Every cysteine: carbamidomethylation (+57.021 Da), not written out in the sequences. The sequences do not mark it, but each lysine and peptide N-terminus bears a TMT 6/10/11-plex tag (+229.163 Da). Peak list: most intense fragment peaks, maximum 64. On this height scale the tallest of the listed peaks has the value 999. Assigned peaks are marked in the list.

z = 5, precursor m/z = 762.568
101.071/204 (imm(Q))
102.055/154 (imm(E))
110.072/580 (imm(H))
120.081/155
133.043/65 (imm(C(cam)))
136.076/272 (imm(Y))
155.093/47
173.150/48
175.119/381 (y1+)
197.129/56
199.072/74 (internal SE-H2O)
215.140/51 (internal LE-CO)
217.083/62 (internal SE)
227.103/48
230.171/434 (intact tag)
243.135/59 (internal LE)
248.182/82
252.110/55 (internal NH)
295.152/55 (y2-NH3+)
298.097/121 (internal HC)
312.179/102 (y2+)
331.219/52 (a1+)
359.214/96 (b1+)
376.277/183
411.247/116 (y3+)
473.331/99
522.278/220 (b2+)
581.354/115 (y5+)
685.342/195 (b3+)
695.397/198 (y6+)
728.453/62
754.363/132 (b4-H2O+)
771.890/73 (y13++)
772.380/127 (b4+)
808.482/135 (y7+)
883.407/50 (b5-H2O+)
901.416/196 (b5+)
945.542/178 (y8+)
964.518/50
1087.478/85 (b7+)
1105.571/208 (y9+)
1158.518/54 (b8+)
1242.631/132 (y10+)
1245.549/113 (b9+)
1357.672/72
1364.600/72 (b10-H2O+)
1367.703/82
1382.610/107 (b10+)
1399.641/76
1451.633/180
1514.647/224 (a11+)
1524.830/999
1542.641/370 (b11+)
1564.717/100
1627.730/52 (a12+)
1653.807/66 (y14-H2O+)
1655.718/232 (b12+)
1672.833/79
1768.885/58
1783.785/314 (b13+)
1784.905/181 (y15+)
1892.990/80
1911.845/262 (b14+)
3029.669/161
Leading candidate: EYYSEADASHCIQQILESVNHCHLNGIVHR, 0.99
Modifications: only the fixed ones
Elemental formula: C160[13C]4H251N48[15N]O52S2
Calculated mass: 3807.8049 Da
Matched intensity: 72%
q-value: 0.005
Protein's organism: Homo sapiens
Neutral mass: 3807.804 Da
Stretches of unproven order: A6-D7, L16-E17, S18-N20, G26-I27

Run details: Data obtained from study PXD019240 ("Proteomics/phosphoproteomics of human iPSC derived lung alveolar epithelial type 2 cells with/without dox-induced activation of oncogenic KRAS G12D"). Source species: Homo sapiens. Recorded for this sample: strain: iPSC line with NKX2-1 GFP and SFTPC tdTomato reporters; material: iPSC-derived alveolar epithelial type 2 cells; genotype: doxycycline-inducible KRAS G12D in AAVS1; extract: whole proteome; tmt mix: doxycycline vs vehicle. enzyme=trypsin. These spectra were measured on Q Exactive HF-X. Fragment peaks have been charge-reduced to 1+ wherever their charge could be determined.